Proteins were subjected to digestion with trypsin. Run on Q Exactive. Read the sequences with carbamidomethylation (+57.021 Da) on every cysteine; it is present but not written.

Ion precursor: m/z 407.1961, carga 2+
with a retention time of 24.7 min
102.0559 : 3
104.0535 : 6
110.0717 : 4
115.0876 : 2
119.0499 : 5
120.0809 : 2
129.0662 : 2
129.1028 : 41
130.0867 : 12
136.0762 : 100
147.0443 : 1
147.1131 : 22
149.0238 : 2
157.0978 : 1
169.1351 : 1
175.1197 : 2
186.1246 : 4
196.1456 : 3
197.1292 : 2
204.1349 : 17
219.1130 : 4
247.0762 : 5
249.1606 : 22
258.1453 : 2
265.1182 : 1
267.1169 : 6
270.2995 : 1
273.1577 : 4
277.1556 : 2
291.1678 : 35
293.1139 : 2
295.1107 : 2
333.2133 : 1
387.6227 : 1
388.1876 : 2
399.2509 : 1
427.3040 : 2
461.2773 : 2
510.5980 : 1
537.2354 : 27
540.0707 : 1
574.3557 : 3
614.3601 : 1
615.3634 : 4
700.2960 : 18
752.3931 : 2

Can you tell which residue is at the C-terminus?
K = lysine.

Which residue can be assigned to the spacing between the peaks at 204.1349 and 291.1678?
The step is 87.0329; serine (S) has residue mass 87.0320 and matches it.

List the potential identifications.
LYMDSGK (almost certain)

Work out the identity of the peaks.
104.0535: immonium M
129.1028: y1-H2O
130.0867: y1-NH3
136.0762: immonium Y
147.1131: y1
186.1246: y2-H2O
204.1349: y2
247.0762: int MD
249.1606: a2
267.1169: int YM-CO
273.1577: y3-H2O
277.1556: b2
291.1678: y3
295.1107: int YM
388.1876: y4-H2O
537.2354: y5
700.2960: y6

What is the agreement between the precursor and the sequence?
The expected m/z is 407.1942, making the error +4.7 ppm.

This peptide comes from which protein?
Tetratricopeptide repeat protein (Modular protein) (TPHV1_40136, A0A0B7GVW0, Treponema phagedenis), residues 861 to 867 (shared; other genes: 1).

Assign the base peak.
The peak at m/z 136.0762 is assigned to immonium Y, which represents the immonium ion of tyrosine.